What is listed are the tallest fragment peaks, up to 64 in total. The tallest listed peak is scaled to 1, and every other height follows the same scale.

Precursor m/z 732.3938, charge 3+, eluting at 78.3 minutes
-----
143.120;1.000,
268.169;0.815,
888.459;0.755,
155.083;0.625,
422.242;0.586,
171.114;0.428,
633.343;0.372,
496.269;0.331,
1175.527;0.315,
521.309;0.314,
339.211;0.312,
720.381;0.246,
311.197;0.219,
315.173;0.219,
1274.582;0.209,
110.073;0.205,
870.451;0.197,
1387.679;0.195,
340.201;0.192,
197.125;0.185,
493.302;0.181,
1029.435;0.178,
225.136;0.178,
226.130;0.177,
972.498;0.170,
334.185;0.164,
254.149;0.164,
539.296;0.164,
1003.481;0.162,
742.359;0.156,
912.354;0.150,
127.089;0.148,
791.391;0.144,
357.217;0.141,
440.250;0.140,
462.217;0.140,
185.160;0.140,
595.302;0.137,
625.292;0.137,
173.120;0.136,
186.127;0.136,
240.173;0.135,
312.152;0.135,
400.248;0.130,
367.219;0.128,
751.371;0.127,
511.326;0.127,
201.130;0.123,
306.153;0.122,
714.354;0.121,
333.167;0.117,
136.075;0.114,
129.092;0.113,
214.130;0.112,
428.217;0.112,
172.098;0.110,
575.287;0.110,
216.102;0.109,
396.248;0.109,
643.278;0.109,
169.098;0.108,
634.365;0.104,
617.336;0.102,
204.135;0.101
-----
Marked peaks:
ion	m/z
y4	496.27
y5	633.34
y6	720.38
y7	791.39
y8	888.46
y9	1003.48
y11	1175.53
y12	1274.58
y13	1387.68
b2	171.11
y8-18	870.45
a2	143.12
VPG internal	254.15
PGLAT internal	440.25
PASHSY internal	643.28
H immonium	110.07
Y immonium	136.08
Likeliest peptide: GIVPGLATVLVGDDPASHSYVK (prob. 90%)
Elemental formula: C99H159N25O31 | Error: -1.7 ppm | Backbone bonds with an ion: 10 of 21 | Neutral mass: 2194.160 Da

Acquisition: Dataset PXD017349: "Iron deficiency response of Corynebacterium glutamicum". Sample from Corynebacterium glutamicum ATCC 13032. Sample details: strain: ATCC 13032; genotype: wild type; material: cells; medium: glucose minimal medium; time: late exponential phase; treatment: regular iron; dose: 36 µM iron. Digest: trypsin. Note that the instrument was TripleTOF 6600.